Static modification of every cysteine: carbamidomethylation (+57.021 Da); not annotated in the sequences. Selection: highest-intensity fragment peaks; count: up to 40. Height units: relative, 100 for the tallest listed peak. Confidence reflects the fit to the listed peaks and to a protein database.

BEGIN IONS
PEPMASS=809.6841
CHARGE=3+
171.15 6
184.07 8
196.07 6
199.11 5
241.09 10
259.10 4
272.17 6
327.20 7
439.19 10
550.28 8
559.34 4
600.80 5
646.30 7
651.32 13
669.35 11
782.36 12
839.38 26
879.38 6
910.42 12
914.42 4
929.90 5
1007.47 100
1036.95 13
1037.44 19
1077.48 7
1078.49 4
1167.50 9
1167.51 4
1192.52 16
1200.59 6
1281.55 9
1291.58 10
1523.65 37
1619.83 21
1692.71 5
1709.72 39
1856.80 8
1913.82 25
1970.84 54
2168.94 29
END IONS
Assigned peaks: 1007.47 = y9+; 1970.84 = y18+; 1709.72 = y15+; 1523.65 = y14+; 2168.94 = y20+; 839.38 = y7+; 1913.82 = y17+; 651.32 = y5+; 782.36 = y6+; 910.42 = y8+; 241.09 = b4-H2O+; 439.19 = b6-H2O+; 1281.55 = y11+; 184.07 = b3-H2O+; 1856.80 = y16+; 550.28 = y4+; 646.30 = int. PTGGFW; 1692.71 = y15-NH3+; 199.11 = int. PT; 1167.51 = y10+; 259.10 = b4+
Sequences that fit:
1. GGSGPTGGFWGGQNCPAGMTSCRK - 99%
Chemical formula: C99H151N33O33S3
Calculated monoisotopic mass: 2426.0314 Da
Mass error: -0.4 ppm
Backbone bonds with an ion: 14 of 23
From protein: N.vectensis toxin 7 (P0DQR3)
Neutral mass: 2426.030 Da

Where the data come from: Sample source (organism): Nematostella vectensis. Proteins were cut into peptides with trypsin. Acquisition was done on Q Exactive. Processing: isotope clusters collapsed and converted to charge 1; other peaks left as measured.